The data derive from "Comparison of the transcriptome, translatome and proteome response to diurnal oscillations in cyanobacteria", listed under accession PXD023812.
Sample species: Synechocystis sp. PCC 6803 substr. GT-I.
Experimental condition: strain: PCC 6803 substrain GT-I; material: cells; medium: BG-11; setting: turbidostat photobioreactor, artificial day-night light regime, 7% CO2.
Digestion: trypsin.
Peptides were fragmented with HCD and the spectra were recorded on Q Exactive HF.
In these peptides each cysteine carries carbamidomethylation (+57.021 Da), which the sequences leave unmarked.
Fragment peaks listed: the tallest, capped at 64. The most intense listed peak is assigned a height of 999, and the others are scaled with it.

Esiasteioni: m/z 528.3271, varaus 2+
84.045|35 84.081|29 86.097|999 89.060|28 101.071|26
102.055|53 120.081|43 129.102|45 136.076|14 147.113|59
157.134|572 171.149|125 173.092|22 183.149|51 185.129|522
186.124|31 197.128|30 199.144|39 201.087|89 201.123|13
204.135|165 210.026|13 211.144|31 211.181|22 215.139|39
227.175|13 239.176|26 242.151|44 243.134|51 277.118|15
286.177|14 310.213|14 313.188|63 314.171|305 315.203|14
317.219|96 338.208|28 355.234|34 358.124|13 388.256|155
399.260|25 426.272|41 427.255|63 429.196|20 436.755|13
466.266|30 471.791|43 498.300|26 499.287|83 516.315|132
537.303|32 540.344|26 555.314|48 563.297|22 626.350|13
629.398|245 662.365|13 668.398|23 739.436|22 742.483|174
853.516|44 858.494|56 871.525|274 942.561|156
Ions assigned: E-18 immonium at 84.045 | K-17 immonium at 84.081 | L/I immonium at 86.097 | Q immonium at 101.071 | E immonium at 102.055 | y1-18 at 129.102 | y1 at 147.113 | a2 at 157.134 | internal AE-28 at 173.092 | b2 at 185.129 | y2-18 at 186.124 | internal AE at 201.087 | y2 at 204.135 | internal EL-28 at 215.139 | internal LL at 227.175 | internal LQ at 242.151 | internal EL at 243.134 | a3 at 286.177 | internal LQA at 313.188 | b3 at 314.171 | y6^2+ at 315.203 | y3 at 317.219 | internal LLQ at 355.234 | y4 at 388.256 | a4 at 399.260 | internal LLQA at 426.272 | b4 at 427.255 | y5-17 at 499.287 | y5 at 516.315 | b5 at 540.344 | y6 at 629.398 | b6 at 668.398 | b7 at 739.436 | y7 at 742.483 | y8-18 at 853.516 | y8 at 871.525 | y9 at 942.561
Interpretation: LAELLQALGK (99%)
Modifications: none; Elemental formula: C48H86N12O14; Mass error: +0.9 ppm; Explained intensity: 85%; Bond coverage: 9 of 9; Protein's organism: Synechocystis sp.; Neutral mass: 1054.640 Da; Order not shown by the fragments: none